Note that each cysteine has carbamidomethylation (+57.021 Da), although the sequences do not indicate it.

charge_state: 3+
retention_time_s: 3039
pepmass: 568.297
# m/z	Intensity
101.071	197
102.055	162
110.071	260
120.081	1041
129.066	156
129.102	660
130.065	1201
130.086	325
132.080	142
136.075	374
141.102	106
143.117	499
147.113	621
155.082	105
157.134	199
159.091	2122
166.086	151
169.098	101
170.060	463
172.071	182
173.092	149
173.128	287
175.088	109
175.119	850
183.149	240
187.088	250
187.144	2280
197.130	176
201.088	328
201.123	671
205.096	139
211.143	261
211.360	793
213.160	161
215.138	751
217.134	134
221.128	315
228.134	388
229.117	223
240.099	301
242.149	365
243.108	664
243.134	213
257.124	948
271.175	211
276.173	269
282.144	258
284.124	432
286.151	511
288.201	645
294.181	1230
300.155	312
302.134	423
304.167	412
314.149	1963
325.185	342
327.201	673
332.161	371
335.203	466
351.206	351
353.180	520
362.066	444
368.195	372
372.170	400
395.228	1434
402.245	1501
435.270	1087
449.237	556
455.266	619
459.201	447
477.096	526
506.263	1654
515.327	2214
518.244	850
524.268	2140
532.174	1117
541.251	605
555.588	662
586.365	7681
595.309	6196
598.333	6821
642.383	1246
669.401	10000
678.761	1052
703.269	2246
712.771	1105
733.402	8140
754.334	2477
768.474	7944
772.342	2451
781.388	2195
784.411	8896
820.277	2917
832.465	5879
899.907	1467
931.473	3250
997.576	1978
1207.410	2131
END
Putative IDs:
1. AGNASLEEVVM[Oxidation]AINLR (confident, 99%)
Modifications: oxidation on M11
Chemical formula: C71H123N21O25S
Theoretical neutral mass: 1701.8720 Da
Explained intensity: 46%
Cleavages seen: 12 of 15
Order not shown by the fragments: A1-G2, S5-L6
Interpreted peaks: 101.07: a2, 102.06: immonium E, 129.07: b2, 175.12: y1, 243.11: b3, 271.18: y2-NH3, 286.15: a4, 288.20: y2, 314.15: b4, 332.16: M[Oxidation]AI internal, 402.25: y3, 515.33: y4, 586.37: y5, 595.31: y10++, 669.40: y6-CH4SO, 733.40: y6, 754.33: b8-H2O, 768.47: y7-CH4SO, 772.34: b8, 832.47: y7

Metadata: Biological source: Polytomella sp. SAG 198.80. Sample details: strain: SAG 198.80; material: cells; medium: HBP medium with butyrate (1 gC/L); time: exponential growth phase. For digestion, trypsin was used. Run on Q Exactive HF.